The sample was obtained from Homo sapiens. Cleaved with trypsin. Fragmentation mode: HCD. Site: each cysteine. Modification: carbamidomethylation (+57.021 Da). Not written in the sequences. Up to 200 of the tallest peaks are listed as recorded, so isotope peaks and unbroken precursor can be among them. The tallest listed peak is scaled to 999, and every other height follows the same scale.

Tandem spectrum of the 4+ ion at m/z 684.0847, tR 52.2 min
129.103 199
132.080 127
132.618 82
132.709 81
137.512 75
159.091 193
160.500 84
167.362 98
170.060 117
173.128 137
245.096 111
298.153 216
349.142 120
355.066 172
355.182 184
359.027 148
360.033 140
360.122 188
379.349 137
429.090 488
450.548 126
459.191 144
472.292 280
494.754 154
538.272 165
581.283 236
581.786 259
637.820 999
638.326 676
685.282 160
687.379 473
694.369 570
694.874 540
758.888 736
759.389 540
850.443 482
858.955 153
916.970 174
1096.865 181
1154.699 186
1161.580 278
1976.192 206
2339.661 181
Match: WKPM[Oxidation]DVEDSLELLSSHYTNPTVR
Certainty: good, 90%
PTMs: oxidation on M4 | Molecular formula: C120H185N31O40S | Calculated monoisotopic mass: 2732.3116 Da | Error: -0.7 ppm | Matched intensity: 64% | Protein's organism: Homo sapiens | Order not fixed by the main ion series: W1-D8, S9-L10, S14-H16, T18-N19, P20-R23
Peak identities: {"472.292": "y(4)", "687.379": "y(6)", "850.443": "y(7)", "1161.580": "y(10)", "581.283": "y(10) 2+", "637.820": "y(11) 2+", "694.369": "y(12) 2+", "758.888": "y(13) 2+", "858.955": "y(15) 2+", "298.153": "b(2)-NH3", "245.096": "int(PM[Oxidation])", "360.122": "int(PM[Oxidation]D)", "459.191": "int(PM[Oxidation]DV)", "159.091": "immonium W", "581.786": "y(10) 2+ isotope", "638.326": "y(11) 2+ isotope", "694.874": "y(12) 2+ isotope", "759.389": "y(13) 2+ isotope"}